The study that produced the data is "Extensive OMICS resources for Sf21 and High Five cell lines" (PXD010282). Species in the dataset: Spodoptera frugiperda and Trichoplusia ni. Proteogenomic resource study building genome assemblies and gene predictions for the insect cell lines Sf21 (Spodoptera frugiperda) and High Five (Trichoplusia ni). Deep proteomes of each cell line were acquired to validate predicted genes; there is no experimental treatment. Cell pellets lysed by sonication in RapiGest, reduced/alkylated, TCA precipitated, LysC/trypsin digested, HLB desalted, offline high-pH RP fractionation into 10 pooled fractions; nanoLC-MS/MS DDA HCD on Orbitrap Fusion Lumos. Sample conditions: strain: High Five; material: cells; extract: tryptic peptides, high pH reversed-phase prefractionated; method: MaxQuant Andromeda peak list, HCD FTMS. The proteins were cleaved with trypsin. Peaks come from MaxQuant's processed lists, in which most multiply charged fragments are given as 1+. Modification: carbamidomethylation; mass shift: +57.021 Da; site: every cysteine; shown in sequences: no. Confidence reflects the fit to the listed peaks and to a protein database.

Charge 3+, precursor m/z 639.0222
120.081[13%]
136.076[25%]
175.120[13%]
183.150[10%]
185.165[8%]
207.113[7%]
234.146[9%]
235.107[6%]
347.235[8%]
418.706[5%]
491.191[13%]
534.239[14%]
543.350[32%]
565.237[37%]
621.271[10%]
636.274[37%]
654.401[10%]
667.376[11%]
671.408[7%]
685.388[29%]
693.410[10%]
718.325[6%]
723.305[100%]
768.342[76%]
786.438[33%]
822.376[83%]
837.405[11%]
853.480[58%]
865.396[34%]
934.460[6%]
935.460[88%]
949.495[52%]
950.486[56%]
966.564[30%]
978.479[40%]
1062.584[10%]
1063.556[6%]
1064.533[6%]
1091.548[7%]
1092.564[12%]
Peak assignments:
234.146 y2+ +SK
543.350 y5+ +PVL
671.408 y6+ +Q
786.438 y7+ +D
949.495 y8+ +Y
1062.584 y9+ +L
685.388 b6+
853.480 b8+ +PA
966.564 b9+ +L
667.376 b6-H2O+
136.076 immonium Y
Match: KVQVETPALYDQPVLSK [very strong]
Modified residues: none | Formula: C87H143N21O27 | Error: -0.8 ppm | Protein: Atypical kinase COQ8B, mitochondrial-like (LOC113500061, A0A7E5W7P9) | Species: Trichoplusia ni